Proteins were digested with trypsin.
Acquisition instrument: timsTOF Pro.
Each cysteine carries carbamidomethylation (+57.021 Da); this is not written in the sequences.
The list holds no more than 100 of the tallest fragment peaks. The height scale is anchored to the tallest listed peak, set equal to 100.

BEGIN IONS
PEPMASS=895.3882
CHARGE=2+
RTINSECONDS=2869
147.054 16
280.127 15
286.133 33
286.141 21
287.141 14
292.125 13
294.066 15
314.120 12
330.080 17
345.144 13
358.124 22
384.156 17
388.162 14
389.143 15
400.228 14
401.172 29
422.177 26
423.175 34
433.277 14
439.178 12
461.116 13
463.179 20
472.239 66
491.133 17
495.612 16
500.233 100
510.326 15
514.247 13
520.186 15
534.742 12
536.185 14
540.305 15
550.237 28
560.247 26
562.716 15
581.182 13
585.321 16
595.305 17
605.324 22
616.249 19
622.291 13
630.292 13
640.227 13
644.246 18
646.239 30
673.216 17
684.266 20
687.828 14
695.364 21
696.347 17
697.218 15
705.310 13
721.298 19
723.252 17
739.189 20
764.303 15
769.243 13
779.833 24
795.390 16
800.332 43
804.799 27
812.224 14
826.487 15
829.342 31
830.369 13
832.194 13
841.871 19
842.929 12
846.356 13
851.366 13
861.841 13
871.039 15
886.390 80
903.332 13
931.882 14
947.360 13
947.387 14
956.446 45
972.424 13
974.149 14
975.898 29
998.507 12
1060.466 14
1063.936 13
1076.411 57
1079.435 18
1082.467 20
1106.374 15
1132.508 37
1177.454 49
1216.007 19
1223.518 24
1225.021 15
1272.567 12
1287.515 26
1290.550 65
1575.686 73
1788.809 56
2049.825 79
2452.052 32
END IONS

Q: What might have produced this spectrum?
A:
1. DVEGVITEM[+15.9949]SYQCSR - high

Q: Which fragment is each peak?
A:
401.172 b4
422.177 y3
472.239 a5
500.233 b5
550.237 y4
595.305 b6-H2O
696.347 b7-H2O
779.833 y13-NH3++
800.332 y6
886.390 prec-H2O++
947.360 y7
972.424 b9-H2O
1076.411 y8
1177.454 y9
1290.550 y10
1575.686 y13

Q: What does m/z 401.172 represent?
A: Peak m/z 401.172 -> b4: the first 4 residues (DVEG), charge 1+.